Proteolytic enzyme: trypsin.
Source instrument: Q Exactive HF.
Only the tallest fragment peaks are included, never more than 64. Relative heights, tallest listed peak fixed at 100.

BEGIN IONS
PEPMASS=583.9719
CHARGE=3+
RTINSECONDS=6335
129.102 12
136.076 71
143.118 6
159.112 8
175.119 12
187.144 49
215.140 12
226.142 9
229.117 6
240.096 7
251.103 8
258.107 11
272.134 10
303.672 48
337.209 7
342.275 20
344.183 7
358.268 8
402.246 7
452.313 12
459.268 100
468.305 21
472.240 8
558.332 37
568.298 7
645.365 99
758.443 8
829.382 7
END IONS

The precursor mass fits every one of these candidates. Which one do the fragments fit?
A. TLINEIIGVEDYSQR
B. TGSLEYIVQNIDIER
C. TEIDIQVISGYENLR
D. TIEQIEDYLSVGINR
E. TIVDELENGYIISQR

D, i.e. TIEQIEDYLSVGINR. Matched b and y ions stand at 2 for A, 2 for B, 3 for C, 10 for D and 2 for E.

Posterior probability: 99%
Interpreted peaks:
m/z 136.076: imm Y
m/z 175.119: y1
m/z 187.144: a2
m/z 215.140: b2
m/z 240.096: int. EQ-H2O
m/z 258.107: int. EQ
m/z 272.134: y2-NH3
m/z 344.183: b3
m/z 402.246: y3
m/z 459.268: y4
m/z 472.240: b4
m/z 558.332: y5
m/z 568.298: b5-NH3
m/z 645.365: y6
m/z 758.443: y7
m/z 829.382: b7